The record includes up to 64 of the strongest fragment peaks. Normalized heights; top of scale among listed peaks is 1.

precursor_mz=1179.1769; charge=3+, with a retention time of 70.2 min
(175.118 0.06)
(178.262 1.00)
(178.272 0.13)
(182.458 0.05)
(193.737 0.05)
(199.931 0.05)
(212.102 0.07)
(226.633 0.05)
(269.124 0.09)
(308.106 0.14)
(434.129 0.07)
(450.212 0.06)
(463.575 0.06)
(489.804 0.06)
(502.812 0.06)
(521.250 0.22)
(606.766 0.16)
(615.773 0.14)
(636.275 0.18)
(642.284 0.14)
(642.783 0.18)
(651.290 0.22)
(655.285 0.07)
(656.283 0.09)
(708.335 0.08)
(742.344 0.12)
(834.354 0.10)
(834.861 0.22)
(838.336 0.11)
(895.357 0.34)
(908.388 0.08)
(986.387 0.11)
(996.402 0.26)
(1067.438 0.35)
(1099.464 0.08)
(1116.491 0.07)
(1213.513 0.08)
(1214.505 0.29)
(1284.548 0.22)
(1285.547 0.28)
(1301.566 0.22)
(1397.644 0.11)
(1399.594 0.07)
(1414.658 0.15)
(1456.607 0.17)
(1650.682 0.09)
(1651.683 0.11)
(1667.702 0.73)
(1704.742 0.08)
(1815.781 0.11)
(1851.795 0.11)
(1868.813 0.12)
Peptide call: QTFTGHESDINAIC(+57.02)FFPNGNAFATGSDDATC(+71.04)R 75%; something else 25%
Assigned peaks:
  1667.702 y16
  1067.438 y10
  895.357 y8
  1214.505 y11
  1285.547 y12
  996.402 y9
  521.250 y4
  1301.566 b12
  1284.548 b12-NH3
  651.290 b12(2+)
  642.783 b12-NH3(2+)
  636.275 y5
  1456.607 y14
  606.766 b11-H2O(2+)
  1414.658 b13
  615.773 b11(2+)
  308.106 int. C(+57.02)F
  642.284 b12-H2O(2+)
  1868.813 b16
  1651.683 y16-NH3 isotope
  986.387 b9-NH3
  838.336 y7
  1397.644 b13-NH3
  1851.795 b16-NH3
  834.354 y16(2+)
  269.124 int. PNG
  1650.682 y16-NH3
  1213.513 b11-NH3
  1704.742 b15-NH3
  1099.464 b10-NH3
  1116.491 b10
  1399.594 y13
  212.102 b2-H2O
  655.285 b6-NH3
  450.212 y3
  175.118 y1

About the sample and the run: Baboons were injected in the striatum with small or large alpha-synuclein proteopathic seeds purified from Parkinson's disease brains to study prion-like spreading in primates. Proteomics of the putamen (local) and entorhinal cortex (distant) was performed to assess temporal and spatial responses to seed injection. Sample details: organism: Papio (baboon). Enzyme used for proteolysis: trypsin. The spectra come from Orbitrap Fusion Lumos, and fragmentation was by HCD.